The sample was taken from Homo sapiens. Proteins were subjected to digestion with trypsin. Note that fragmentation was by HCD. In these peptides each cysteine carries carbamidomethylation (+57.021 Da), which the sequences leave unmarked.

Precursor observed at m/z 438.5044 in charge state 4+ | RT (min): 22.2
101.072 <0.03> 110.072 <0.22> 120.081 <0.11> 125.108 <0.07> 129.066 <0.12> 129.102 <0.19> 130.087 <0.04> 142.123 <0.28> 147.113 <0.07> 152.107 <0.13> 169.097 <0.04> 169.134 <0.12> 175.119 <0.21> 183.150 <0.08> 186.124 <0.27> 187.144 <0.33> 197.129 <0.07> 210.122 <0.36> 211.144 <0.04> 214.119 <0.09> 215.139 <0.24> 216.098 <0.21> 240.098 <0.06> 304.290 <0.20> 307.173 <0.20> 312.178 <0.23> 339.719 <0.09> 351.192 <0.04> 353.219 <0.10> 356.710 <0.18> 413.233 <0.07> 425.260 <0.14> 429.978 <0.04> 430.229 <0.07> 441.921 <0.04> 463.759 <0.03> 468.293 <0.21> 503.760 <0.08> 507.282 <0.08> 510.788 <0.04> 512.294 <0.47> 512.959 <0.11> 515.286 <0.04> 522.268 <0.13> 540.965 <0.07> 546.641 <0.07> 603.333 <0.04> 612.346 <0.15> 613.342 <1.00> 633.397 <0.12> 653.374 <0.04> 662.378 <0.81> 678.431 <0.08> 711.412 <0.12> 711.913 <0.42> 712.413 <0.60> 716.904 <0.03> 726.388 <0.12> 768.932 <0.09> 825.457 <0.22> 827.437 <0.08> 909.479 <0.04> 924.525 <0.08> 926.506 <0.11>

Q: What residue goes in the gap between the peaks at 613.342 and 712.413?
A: The two peaks differ by 99.071; this matches valine (V), residue mass 99.068.

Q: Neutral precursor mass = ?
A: Subtract 1.00728 from the m/z and multiply the result by 4: 1749.988 Da.

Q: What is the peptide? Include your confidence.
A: LTNVTRPTGVVTSLHR
Chance of being right: 99%

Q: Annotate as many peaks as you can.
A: imm(H) at 110.072, y1 at 175.119, NV-CO internal at 186.124, a2 at 187.144, b2-H2O at 197.129, NV internal at 214.119, b2 at 215.139, TN internal at 216.098, y5 2+ at 307.173, y2 at 312.178, y6 2+ at 356.710, y3 at 425.260, y12 3+ at 441.921, y4 at 512.294, y14 3+ at 512.959, y15 3+ at 546.641, y5 at 613.342, y12-H2O 2+ at 653.374, y12 2+ at 662.378, b14-H2O 2+ at 711.412, y13 2+ at 711.913, y6 at 712.413, y14 2+ at 768.932

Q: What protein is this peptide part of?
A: Teneurin-2 (TENM2, Q9NT68), residues 1710 to 1725.

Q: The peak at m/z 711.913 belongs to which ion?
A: The ion y13 2+ gives the peak at m/z 711.913; it corresponds to the last 13 residues (VTRPTGVVTSLHR), charge 2+.

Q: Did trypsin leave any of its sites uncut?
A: Missed cleavages: none.